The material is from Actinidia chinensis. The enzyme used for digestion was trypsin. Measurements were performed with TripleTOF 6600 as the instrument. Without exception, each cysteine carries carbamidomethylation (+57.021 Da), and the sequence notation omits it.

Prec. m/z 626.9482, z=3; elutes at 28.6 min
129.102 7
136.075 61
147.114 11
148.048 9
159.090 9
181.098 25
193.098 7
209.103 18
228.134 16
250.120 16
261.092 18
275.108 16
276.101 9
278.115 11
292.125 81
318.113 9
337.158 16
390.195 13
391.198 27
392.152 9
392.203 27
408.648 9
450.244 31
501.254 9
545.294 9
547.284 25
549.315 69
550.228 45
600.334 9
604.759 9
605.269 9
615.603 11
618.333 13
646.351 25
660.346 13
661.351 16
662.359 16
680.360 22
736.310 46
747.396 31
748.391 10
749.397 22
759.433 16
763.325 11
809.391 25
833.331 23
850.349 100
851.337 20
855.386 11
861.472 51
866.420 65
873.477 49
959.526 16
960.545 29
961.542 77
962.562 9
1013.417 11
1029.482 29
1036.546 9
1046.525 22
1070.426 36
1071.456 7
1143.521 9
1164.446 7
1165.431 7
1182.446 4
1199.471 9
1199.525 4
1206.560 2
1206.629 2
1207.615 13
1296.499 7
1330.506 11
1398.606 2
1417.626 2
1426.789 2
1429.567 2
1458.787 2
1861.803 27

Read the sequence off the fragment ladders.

For precursor m/z 626.9482 and charge 3+: neutral mass 1877.823 Da.

In the y series, reading runs from the C-terminus and begins at water plus a proton (19.018):
y1 147.114: +128.096 = K
y3 390.195: +243.081 = a gap consistent with D + Q, or E + N, or G + W
y4 550.228: +160.033 = C(+57.02)
y5 736.310: +186.082 = W
y6 850.349: +114.039 = N
y7 1013.417: +163.068 = Y
y8 1070.426: +57.009 = G
y9 1199.471: +129.045 = E
y10 1330.506: +131.035 = M
y11 1429.567: +99.061 = V
MH+ minus the last y ion: 449.26 = residues left unassigned

Reading from the N-terminal end, the b series starts at a proton (1.007):
b2 209.103: +208.096 = a gap consistent with A + H
b3 337.158: +128.055 = Q
b4 450.244: +113.086 = L/I
b5 549.315: +99.071 = V
b6 680.360: +131.045 = M
b7 809.391: +129.031 = E
b8 866.420: +57.029 = G
b9 1029.482: +163.062 = Y
b10 1143.521: +114.039 = N

These steps get as far as <208.096>QLVMEGYNWC<243.081>K, leaving the gaps open. Mass does not tell L from I, so L stands for either.

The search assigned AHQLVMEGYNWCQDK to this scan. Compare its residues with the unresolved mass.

208.096: AH, 208.096 by calculation
243.081: QD, 243.086 by calculation
Calculated mass 1877.819 Da; observed 1877.823 Da.

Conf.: 0.99
What each peak is:
  147.114 y1 +K
  390.195 y3 +QD
  550.228 y4 +C
  736.310 y5 +W
  850.349 y6 +N
  1013.417 y7 +Y
  1070.426 y8 +G
  1199.471 y9 +E
  1330.506 y10 +M
  1429.567 y11 +V
  209.103 b2 +AH
  337.158 b3 +Q
  450.244 b4 +L
  549.315 b5 +V
  680.360 b6 +M
  809.391 b7 +E
  866.420 b8 +G
  1029.482 b9 +Y
  1143.521 b10 +N
  129.102 y1-H2O
  833.331 y6-NH3
  1182.446 y9-NH3
  763.325 y12-NH3++
  250.120 int YN-CO
  278.115 int YN
  318.113 int MEG
  136.075 immonium Y
  159.090 immonium W